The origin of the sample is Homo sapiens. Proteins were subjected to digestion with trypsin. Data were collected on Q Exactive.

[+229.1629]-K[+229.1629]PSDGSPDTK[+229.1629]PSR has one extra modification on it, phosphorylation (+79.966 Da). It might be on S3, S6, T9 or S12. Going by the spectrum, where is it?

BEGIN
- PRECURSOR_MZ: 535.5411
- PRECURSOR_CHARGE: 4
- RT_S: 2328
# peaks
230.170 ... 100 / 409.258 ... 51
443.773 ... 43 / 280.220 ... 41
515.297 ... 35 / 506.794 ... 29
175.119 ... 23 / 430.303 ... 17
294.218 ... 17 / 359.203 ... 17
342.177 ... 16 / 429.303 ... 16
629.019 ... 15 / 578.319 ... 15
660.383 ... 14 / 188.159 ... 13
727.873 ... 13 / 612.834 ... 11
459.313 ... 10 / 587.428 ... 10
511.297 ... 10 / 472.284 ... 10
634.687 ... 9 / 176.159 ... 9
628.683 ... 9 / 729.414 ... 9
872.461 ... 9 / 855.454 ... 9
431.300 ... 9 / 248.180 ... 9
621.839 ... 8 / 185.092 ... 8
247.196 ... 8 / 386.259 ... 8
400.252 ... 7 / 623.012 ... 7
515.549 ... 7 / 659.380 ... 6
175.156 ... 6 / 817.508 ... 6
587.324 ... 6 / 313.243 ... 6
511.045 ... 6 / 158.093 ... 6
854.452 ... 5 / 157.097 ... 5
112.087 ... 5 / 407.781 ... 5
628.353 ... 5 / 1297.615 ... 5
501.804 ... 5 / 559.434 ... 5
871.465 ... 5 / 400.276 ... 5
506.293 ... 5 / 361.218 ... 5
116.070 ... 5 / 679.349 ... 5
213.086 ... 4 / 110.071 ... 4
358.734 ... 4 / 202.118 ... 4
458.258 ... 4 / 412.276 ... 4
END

The site that agrees with b3²⁺ at 386.259, b4²⁺ at 443.773 and b5²⁺ at 472.284 is S6 and not S3. y5²⁺ at 409.258, y7²⁺ at 515.297 and y5 at 817.508 can be explained by S6 but not by T9. With the modification on S6 there is a fit to y3 at 359.203, y5²⁺ at 409.258 and y7²⁺ at 515.297; with it on S12 there is not. Site assignment: S6 ([+229.1629]-K[+229.1629]PSDGS[+79.9663]PDTK[+229.1629]PSR).

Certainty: 99%
Interpreted peaks: immonium R-NH3 (112.09), int. PS-CO (157.10), y1-NH3 (158.09), y1 (175.12), int. PS (185.09), int. PD (213.09), cleaved tag (230.17), b1²⁺ (294.22), y3-NH3 (342.18), y4²⁺ (358.73), y3 (359.20), b3²⁺ (386.26), y5-H2O²⁺ (400.25), y5²⁺ (409.26), b4²⁺ (443.77), y6-NH3²⁺ (458.26), int. TK[+229.1629] (459.31), b5²⁺ (472.28), y7-H2O²⁺ (506.29), b6-H3PO4²⁺ (506.79), p-H3PO4⁴⁺ (511.05), p-H3PO4⁴⁺ iso1 (511.30), y7²⁺ (515.30), a1 (559.43), y9-H3PO4²⁺ (578.32), b1 (587.43), b8-H3PO4²⁺ (612.83), y11-H3PO4²⁺ (679.35), y12-H3PO4²⁺ (727.87), y5 (817.51)